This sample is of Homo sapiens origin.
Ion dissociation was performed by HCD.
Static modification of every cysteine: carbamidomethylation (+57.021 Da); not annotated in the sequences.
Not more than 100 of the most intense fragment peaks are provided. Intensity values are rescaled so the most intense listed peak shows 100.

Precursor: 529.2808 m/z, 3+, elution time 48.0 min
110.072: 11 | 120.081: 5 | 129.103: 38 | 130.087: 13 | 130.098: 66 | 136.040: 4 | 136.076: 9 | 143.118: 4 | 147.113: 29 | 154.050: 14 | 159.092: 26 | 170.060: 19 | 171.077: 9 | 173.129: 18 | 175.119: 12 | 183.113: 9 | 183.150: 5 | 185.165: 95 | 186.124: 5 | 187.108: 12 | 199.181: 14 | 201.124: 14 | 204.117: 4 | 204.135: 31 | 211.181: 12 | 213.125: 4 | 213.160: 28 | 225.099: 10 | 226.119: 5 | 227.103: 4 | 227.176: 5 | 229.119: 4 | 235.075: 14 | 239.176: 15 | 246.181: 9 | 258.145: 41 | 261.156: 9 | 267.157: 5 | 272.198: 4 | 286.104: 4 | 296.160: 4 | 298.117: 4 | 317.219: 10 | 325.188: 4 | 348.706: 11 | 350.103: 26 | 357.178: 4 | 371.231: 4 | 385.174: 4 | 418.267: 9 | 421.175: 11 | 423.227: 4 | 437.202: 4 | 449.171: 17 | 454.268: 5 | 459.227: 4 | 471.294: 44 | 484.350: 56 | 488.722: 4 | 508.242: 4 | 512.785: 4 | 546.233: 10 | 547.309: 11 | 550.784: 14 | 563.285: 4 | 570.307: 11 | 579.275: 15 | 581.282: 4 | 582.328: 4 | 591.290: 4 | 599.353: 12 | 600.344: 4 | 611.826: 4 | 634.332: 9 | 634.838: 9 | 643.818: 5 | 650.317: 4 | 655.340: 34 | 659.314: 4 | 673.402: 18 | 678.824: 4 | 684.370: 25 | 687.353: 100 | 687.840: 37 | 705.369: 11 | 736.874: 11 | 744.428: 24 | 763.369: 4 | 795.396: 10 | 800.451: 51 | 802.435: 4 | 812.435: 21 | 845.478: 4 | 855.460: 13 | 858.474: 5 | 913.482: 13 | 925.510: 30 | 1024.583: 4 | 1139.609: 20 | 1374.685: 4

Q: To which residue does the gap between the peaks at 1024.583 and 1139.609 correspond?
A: The residue matching the gap of 115.026 is aspartate (D), residue mass 115.027.

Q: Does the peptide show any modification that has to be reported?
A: Yes, the following: oxidation on M4.

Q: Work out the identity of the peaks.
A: y1 = 147.113, y2 = 204.135, y3 = 317.219, y4 = 418.267, y5 = 547.309, y6 = 684.370, y7 = 812.435, y8 = 925.510, y9 = 1024.583, y10 = 1139.609, y10++ = 570.307, y11++ = 643.818, y13++ = 736.874, b2 = 213.160, y1-H2O = 129.103, y1-NH3 = 130.087, y2-H2O = 186.124, y2-NH3 = 187.108, y4-NH3++ = 201.124, y7-NH3 = 795.396, y11-CH4SO++ = 611.826, y12-NH3++ = 678.824, a2 = 185.165, a3 = 272.198, internal SM[Oxidation]D = 350.103, internal VSM[Oxidation]D = 449.171, imm H = 110.072

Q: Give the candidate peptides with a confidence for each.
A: IVSM[Oxidation]DVIQHETIGK
Confidence: very high, 99%

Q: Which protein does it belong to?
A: X-ray repair cross-complementing protein 5 (XRCC5, P13010), residues 112 to 125.

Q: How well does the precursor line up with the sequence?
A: Compared with the calculated m/z (529.2800), the error amounts to +1.5 ppm.

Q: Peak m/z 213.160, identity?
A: The m/z 213.160 peak is b2, meaning the first 2 residues (IV), charge 1+.

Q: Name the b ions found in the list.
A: b2.